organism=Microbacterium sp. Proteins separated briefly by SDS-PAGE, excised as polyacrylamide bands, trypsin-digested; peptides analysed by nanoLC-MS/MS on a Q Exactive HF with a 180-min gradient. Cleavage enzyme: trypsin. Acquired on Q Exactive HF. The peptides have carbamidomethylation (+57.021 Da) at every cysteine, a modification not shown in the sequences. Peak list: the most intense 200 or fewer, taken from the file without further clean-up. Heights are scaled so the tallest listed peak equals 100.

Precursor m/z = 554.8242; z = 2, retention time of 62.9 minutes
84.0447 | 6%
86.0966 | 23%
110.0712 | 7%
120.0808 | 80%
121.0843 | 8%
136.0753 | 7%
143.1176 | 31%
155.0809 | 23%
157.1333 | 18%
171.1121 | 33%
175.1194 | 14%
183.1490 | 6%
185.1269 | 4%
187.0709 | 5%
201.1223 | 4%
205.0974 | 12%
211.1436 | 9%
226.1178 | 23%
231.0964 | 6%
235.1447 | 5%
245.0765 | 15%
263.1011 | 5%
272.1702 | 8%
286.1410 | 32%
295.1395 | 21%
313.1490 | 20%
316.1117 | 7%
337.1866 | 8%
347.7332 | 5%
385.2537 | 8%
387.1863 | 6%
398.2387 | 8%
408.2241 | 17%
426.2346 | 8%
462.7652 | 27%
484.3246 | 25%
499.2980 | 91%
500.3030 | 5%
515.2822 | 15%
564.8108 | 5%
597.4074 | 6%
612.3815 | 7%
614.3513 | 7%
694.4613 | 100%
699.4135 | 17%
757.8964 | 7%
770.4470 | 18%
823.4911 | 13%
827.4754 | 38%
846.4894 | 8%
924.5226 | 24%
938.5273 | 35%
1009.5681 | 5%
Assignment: VADEPIVLPR (99%)
Elemental formula: C50H85N13O15
Theoretical neutral mass: 1107.6288 Da
Precursor error: +4.5 ppm
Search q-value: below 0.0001
Neutral mass: 1107.634 Da
Order not fixed by the main ion series: none
Identified fragments: 694.4613 y6; 938.5273 y8; 171.1121 b2; 286.1410 b3; 143.1176 a2; 484.3246 y4; 86.0966 imm. L/I; 175.1194 y1; 823.4911 y7; 272.1702 y2; 385.2537 y3; 316.1117 int ADE; 84.0447 imm. E-H2O; 597.4074 y5; 347.7332 y6(2+); 1009.5681 y9
Probable second peptide in the scan: AIPGASIPLGGR (2+, m/z 554.83): 185.1269 b2; 499.2980 y5; 612.3815 y6; 699.4135 y7; 770.4470 y8; 827.4754 y9; 924.5226 y10